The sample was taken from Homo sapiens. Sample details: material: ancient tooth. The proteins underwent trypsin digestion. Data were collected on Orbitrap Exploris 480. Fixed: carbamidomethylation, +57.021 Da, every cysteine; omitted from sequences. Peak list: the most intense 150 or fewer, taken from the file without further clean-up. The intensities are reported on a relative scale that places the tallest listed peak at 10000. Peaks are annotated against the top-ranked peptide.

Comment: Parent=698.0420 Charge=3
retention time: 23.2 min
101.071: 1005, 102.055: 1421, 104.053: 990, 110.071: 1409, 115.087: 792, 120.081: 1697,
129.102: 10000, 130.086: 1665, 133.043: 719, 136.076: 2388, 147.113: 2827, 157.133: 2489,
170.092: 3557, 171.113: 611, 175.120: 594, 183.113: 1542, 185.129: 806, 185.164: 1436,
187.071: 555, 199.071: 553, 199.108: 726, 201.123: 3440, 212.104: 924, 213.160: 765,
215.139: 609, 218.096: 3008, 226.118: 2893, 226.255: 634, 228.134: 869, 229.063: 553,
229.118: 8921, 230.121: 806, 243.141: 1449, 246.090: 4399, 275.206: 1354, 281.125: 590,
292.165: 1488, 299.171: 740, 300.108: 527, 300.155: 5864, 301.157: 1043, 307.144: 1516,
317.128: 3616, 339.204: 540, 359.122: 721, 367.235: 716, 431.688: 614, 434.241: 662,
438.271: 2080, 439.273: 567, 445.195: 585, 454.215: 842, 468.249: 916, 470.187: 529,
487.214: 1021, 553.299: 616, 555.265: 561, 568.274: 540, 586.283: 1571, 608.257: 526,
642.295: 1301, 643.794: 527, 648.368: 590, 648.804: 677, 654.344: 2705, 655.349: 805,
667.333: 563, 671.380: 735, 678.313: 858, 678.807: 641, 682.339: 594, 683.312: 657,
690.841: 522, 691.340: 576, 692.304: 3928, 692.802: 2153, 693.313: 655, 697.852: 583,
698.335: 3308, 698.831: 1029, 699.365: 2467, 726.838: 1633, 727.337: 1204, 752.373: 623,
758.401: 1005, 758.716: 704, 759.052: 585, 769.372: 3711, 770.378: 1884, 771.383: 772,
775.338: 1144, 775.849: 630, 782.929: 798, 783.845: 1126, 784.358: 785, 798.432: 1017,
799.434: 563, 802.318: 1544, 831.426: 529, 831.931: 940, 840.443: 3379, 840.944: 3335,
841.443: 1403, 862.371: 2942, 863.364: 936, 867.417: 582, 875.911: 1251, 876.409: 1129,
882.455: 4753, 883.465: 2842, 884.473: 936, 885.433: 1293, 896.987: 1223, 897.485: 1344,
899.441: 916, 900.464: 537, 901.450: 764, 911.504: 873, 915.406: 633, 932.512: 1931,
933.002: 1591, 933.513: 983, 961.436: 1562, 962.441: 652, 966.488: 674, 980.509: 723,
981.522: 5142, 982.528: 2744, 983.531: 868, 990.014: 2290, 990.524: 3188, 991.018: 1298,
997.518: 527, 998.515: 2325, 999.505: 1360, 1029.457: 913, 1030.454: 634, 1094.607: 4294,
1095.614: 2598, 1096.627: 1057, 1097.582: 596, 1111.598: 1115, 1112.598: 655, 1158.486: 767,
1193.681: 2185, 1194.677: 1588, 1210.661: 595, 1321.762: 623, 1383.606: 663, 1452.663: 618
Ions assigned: E immonium = 102.055 | y1-H2O = 129.102 | y1-NH3 = 130.086 | Y immonium = 136.076 | y1 = 147.113 | internal-AL-CO = 157.133 | internal-AL = 185.129 | internal-VL-CO = 185.164 | internal-DA = 187.071 | a2 = 201.123 | internal-VL = 213.160 | b2 = 229.118 | b2 M+1 = 230.121 | y2 = 275.206 | internal-YK = 292.165 | b3 = 300.155 | b3 M+1 = 301.157 | internal-N(deam)EN = 359.122 | y3 = 438.271 | y3 M+1 = 439.273 | internal-LDTD = 445.195 | internal-N(deam)ENK = 487.214 | y4 = 553.299 | y5 = 654.344 | y5 M+1 = 655.349 | y6 = 769.372 | y6 M+1 = 770.378 | y6 M+2 = 771.383 | y13++ = 782.929 | y14-NH3++ = 831.931 | y14++ = 840.443 | y14++ M+1 = 840.944 | y14++ M+2 = 841.443 | y7 = 882.455 | y7 M+1 = 883.465 | y7 M+2 = 884.473 | y15++ = 896.987 | y15++ M+1 = 897.485 | b8 = 899.441 | b16-H2O++ = 900.464 | y16++ = 932.512 | b9-H2O = 980.509 | y8 = 981.522 | y8 M+1 = 982.528 | y8 M+2 = 983.531 | y17++ = 990.014 | y17++ M+1 = 990.524 | y17++ M+2 = 991.018 | b9 = 998.515 | y9 = 1094.607 | y9 M+1 = 1095.614 | y9 M+2 = 1096.627 | b10 = 1111.598 | b10 M+1 = 1112.598 | y10 = 1193.681 | y10 M+1 = 1194.677 | b11 = 1210.661 | y11 = 1321.762
First choice: IDALN(deam)ENKVLVLDTDYKK
How sure: 90%
Runners-up: IDALNEN(deam)KVLVLDTDYKK (5%)
The doubt is over which residue is modified.
Modifications: deamidation on N5; Formula: C93H154N22O32; Monoisotopic mass: 2091.1100 Da; Bonds covered: 16 of 17; Protein's organism: Bos taurus; Precursor neutral mass: 2091.104 Da; Order not fixed by the main ion series: E6-N7